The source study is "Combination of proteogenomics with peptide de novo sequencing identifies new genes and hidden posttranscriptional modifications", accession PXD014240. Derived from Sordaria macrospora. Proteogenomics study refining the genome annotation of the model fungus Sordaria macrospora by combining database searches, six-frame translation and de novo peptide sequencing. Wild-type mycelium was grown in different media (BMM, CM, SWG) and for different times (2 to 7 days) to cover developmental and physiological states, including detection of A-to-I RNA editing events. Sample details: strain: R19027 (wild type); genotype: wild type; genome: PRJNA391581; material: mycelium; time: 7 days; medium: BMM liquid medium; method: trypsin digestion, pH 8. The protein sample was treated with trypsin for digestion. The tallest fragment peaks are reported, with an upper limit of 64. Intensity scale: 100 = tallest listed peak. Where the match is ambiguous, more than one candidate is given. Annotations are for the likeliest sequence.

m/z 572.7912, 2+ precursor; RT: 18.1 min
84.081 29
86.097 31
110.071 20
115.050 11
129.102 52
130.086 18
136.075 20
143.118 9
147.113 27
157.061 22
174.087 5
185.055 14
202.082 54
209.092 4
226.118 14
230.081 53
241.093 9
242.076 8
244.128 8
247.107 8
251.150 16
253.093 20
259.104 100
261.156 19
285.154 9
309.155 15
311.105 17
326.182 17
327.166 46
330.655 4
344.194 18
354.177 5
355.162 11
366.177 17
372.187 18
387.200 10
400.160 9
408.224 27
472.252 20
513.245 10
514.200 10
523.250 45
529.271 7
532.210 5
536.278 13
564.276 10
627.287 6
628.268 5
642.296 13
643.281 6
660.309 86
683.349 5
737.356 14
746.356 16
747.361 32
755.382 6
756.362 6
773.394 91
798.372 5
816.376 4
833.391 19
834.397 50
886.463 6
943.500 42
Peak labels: 147.113 [y1+ +K], 261.156 [y2+ +N], 408.224 [y3+ +F], 523.250 [y4+ +D], 660.309 [y5+ +H], 330.655 [y5++], 773.394 [y6+ +I], 387.200 [y6++], 943.500 [y8+ +GI], 472.252 [y8++], 529.271 [y9++ +N], 202.082 [b2+ +SN], 259.104 [b3+ +G], 372.187 [b4+ +I], 737.356 [b7+ +IHD], 129.102 [y1-H2O+], 130.086 [y1-NH3+], 244.128 [y2-NH3+], 642.296 [y5-H2O+], 643.281 [y5-NH3+], 755.382 [y6-H2O+], 756.362 [y6-NH3+], 185.055 [b2-NH3+], 241.093 [b3-H2O+], 242.076 [b3-NH3+], 354.177 [b4-H2O+], 355.162 [b4-NH3+], 174.087 [a2+], 344.194 [a4+], 564.276 [precursor-NH3++], 251.150 [internal-IH], 253.093 [internal-HD], 285.154 [internal-NGI], 366.177 [internal-IHD], 400.160 [internal-HDF], 513.245 [internal-IHDF], 514.200 [internal-HDFN], 84.081 [immonium K-NH3], 86.097 [immonium L/I], 110.071 [immonium H]
Best candidate: SNGIIHDFNK (0.99)
Modifications: none | Formula: C50H77N15O16 | Monoisotopic mass: 1143.5673 Da | Precursor mass error: +0.5 ppm | Share of listed intensity explained: 70% | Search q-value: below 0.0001 | Species: Sordaria macrospora